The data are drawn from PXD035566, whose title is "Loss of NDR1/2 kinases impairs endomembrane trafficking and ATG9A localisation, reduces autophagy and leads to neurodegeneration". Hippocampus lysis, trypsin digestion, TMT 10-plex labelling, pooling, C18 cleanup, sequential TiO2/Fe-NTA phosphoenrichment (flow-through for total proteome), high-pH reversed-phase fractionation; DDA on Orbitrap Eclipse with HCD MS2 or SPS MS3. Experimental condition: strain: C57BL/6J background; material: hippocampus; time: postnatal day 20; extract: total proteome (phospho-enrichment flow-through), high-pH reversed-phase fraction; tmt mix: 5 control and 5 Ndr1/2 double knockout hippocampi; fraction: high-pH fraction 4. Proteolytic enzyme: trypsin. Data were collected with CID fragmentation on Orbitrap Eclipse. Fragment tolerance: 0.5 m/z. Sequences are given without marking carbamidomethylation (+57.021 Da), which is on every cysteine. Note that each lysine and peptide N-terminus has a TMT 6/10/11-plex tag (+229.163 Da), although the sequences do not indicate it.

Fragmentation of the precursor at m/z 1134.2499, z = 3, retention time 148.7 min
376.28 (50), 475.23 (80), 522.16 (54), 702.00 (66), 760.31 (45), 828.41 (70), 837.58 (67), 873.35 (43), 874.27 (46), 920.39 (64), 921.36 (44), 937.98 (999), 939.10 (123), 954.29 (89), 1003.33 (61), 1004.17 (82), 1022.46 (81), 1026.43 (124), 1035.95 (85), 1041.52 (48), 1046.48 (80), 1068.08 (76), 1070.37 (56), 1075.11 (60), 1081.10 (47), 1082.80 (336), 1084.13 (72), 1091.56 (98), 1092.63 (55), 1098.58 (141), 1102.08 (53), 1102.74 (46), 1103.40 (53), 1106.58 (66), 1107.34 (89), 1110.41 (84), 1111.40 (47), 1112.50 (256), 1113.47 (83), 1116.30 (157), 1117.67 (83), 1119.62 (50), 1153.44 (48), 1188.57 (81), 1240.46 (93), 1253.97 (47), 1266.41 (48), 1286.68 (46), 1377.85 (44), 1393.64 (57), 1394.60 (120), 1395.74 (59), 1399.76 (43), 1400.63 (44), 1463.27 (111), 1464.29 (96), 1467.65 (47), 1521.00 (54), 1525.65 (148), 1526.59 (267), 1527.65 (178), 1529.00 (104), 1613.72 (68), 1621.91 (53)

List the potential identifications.
DKEPDVLFVGDSM[Oxidation]VQLMQQYEIWR
Probability: 99%

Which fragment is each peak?
702.00: b8 2+, 837.58: b11 2+, 954.29: b13 2+, 1004.17: b14 2+, 1022.46: y7, 1026.43: b5-NH3, 1068.08: b15 2+, 1153.44: y8, 1394.60: y10, 1395.74: y10 iso1, 1399.76: b20 2+, 1521.00: b22 2+, 1529.00: y23 2+, 1613.72: b23 2+

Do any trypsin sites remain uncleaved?
The peptide has 1, after K2.